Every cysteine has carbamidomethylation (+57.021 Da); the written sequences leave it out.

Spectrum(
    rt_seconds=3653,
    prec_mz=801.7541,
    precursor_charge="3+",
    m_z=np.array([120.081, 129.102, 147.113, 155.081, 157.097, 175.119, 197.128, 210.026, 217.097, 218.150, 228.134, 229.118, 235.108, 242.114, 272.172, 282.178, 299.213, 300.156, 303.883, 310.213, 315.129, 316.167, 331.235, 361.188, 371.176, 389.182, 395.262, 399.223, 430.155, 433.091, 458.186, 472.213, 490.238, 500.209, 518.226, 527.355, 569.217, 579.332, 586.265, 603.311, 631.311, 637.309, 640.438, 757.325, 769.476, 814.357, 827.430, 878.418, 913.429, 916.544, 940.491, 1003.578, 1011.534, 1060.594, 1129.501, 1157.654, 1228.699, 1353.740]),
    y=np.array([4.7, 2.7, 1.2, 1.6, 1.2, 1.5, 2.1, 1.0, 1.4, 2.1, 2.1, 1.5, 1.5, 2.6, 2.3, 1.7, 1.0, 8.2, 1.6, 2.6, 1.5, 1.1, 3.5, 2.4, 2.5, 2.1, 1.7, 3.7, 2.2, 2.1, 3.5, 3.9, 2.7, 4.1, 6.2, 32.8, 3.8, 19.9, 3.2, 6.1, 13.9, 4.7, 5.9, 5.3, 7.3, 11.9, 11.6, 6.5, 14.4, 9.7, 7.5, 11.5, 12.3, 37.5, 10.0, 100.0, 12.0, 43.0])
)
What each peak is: 147.113 [y1 +K], 218.150 [y2 +A], 331.235 [y3 +I], 527.355 [y5 +PV], 640.438 [y6 +L], 769.476 [y7 +E], 916.544 [y8 +F], 1003.578 [y9 +S], 1060.594 [y10 +G], 1157.654 [y11 +P], 579.332 [y11++], 157.097 [b2 +GV], 228.134 [b3 +A], 814.357 [b8], 913.429 [b9 +V], 569.217 [b6-NH3], 129.102 [a2], 155.081 [int(PG)], 197.128 [int(VP)], 217.097 [int(FS-H2O)], 229.118 [int(DI)], 235.108 [int(FS)], 242.114 [int(PGS)], 300.156 [int(VAE)], 310.213 [int(LPV)], 315.129 [int(AEN)], 389.182 [int(PGSF)], 430.155 [int(AEND)], 458.186 [int(NDID)], 518.226 [int(PGSFE)], 631.311 [int(PGSFEL)], 120.081 [imm(F)]
Peptide call: GVAENDIDVFSVPGSFELPVIAK
Match confidence: 0.99
Elemental formula: C110H171N25O35
Error: +1.5 ppm
Explained intensity: 68%
Bond coverage: 14 of 22
Order not shown by the fragments: G1-V2, E4-D8, F10-V12, P19-V20

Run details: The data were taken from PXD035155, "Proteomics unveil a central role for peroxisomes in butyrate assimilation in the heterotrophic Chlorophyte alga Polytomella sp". The origin of the sample is Polytomella sp. SAG 198.80. Conditions of this sample: strain: SAG 198.80; material: cells; medium: HAP medium with acetate (1 gC/L); time: exponential growth phase. Protease for the digest: trypsin. The experiment used Q Exactive HF as its mass spectrometer.